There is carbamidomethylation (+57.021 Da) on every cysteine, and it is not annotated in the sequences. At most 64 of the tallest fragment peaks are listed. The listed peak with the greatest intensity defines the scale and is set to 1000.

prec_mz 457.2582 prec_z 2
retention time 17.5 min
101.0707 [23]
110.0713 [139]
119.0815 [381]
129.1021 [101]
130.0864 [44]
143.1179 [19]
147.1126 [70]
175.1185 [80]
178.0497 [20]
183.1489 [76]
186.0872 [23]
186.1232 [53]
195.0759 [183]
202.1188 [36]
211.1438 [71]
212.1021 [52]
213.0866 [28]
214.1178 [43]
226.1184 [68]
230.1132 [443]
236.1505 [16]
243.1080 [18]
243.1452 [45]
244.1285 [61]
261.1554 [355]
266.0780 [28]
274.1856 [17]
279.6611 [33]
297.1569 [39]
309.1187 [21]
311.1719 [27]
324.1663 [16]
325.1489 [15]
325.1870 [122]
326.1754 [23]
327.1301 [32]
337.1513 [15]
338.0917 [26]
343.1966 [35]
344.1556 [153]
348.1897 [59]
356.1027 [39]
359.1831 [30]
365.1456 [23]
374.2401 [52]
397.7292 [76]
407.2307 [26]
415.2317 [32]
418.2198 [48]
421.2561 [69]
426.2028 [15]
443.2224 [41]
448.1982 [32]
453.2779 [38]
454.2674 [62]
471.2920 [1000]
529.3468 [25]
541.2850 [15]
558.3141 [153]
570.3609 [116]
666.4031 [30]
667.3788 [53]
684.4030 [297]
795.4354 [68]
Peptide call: TQNVPINK [0.99]
Modified residues: none
Chemical formula: C39H68N12O13
Theoretical neutral mass: 912.5029 Da
Error: -1.1 ppm
Intensity explained: 67%
Neutral mass: 912.502 Da
Order not shown by the fragments: T1-Q2
Fragment matches:
immonium Q	101.0707
y1-18	129.1021
y1-17	130.0864
y1	147.1126
int. PI-28	183.1489
int. NV-28	186.1232
a2	202.1188
int. PI	211.1438
b2-18	212.1021
b2-17	213.0866
int. NV	214.1178
b2	230.1132
y4^2	236.1505
int. QN	243.1080
y2-18	243.1452
y2-17	244.1285
y2	261.1554
int. NVP	311.1719
int. PIN	325.1870
b3-17	327.1301
b3	344.1556
y3	374.2401
a4	415.2317
b4	443.2224
y4-18	453.2779
y4-17	454.2674
y4	471.2920
y5	570.3609
y6-17	667.3788
y6	684.4030
y7-17	795.4354

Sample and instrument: Experimental condition: run type: standard. Spectra were acquired by HCD fragmentation. Origin: chemical peptide synthesis.